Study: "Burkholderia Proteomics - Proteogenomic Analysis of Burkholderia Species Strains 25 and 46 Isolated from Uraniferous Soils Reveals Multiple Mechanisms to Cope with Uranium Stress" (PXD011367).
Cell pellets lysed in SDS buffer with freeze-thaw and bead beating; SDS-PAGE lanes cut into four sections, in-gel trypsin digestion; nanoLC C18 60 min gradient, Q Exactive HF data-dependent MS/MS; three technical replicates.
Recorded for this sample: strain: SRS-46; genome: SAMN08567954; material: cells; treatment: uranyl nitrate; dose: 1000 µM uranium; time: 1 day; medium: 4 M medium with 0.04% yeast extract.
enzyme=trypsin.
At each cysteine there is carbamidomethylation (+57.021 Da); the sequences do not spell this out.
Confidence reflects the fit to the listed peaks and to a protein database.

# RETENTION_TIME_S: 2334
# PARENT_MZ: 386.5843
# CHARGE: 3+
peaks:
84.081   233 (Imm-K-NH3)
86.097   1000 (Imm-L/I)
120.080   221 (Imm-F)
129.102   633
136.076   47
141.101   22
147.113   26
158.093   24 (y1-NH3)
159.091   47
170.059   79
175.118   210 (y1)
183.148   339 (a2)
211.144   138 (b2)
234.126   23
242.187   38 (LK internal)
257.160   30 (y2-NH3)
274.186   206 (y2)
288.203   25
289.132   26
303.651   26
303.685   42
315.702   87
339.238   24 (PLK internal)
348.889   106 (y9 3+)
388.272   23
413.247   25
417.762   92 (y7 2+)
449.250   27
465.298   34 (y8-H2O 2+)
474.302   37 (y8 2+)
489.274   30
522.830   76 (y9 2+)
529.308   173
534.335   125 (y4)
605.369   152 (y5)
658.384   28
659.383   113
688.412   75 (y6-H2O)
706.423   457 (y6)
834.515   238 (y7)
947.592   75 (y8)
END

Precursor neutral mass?
Mass (neutral) 1156.731 Da, computed as (m/z − 1.00728) × 3.

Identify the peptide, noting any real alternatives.
LPLKTAFIVR
Posterior probability: 99%